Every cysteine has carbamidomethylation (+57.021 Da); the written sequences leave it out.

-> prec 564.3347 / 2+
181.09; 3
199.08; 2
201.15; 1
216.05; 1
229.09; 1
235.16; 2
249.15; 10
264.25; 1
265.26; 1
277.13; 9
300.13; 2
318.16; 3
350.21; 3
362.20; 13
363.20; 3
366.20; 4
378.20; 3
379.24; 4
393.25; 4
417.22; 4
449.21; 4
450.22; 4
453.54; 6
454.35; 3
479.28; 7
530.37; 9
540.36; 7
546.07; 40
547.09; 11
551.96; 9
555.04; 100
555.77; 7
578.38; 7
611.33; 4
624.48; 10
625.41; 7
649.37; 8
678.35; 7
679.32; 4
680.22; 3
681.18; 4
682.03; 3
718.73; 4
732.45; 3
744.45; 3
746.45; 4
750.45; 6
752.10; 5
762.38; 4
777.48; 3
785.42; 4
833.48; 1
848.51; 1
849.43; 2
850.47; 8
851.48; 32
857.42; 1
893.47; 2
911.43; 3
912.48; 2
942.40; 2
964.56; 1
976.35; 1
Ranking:
  YLTTAVITNK(+4), 99%
PTMs: a SILAC label on K10 | Monoisotopic mass: 1126.6536 Da | Share of listed intensity explained: 45% | Cleavages seen: 5 of 9 | Taxon: Homo sapiens | Neutral mass: 1126.655 Da
Assigned peaks: y2 = 265.26, y3 = 366.20, y5 = 578.38, y7 = 750.45, y8 = 851.48, b2 = 277.13, b3 = 378.20, b7 = 762.38, y7-H2O = 732.45, y8-H2O = 833.48, b7-H2O = 744.45, a2 = 249.15, a3 = 350.21, y6 or b6 = 649.37, parent-H2O 2+ = 555.04

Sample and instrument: Sample organism: Homo sapiens. Sample details: strain: 293T; material: cell lysate; extract: streptavidin affinity purification. The protease used was trypsin. Spectrometer: LTQ Orbitrap Velos. Expect fragment mass errors of up to 0.5 m/z.